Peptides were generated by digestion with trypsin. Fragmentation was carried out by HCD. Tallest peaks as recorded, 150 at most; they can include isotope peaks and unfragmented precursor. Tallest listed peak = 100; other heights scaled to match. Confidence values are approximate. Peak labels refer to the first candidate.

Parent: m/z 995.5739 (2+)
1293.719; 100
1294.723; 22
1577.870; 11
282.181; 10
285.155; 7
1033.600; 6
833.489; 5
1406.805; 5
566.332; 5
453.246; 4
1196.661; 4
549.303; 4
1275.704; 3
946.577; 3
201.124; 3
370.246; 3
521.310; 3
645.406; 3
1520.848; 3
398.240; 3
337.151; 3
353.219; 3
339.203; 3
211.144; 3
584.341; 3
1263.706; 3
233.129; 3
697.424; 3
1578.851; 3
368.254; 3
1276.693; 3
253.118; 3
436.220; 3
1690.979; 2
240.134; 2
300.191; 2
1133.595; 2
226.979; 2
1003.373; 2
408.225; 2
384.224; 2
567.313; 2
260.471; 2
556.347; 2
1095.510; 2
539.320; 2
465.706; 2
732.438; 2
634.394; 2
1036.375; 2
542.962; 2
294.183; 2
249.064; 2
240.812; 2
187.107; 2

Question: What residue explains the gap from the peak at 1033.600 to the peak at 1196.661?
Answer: Observed 163.061, residue mass 163.063, matched to tyrosine (Y).

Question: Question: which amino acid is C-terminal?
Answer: Arginine, written R.

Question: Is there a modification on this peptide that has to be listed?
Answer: No reportable modification.

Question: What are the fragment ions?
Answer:
mz,ion
187.107,int(SV)
201.124,b2
211.144,int(IP)
282.181,b3-H2O
285.155,int(LGN)
300.191,b3
384.224,int(VLGN)
398.240,int(LGNI)
556.347,a6
566.332,b6-H2O
567.313,b6-NH3
584.341,b6
645.406,y5
697.424,b7
732.438,y6
833.489,y7
946.577,y8
1033.600,y9
1196.661,y10
1275.704,y11-H2O
1293.719,y11
1294.723,y11 M+1
1406.805,y12
1520.848,y13
1577.870,y14

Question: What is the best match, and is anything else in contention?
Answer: LSVLGNIPYSITSPILFR
Chance of being right: 99%

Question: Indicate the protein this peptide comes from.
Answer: Ribosomal RNA small subunit methyltransferase A (rsmA, Q8KE87), residues 105 to 122.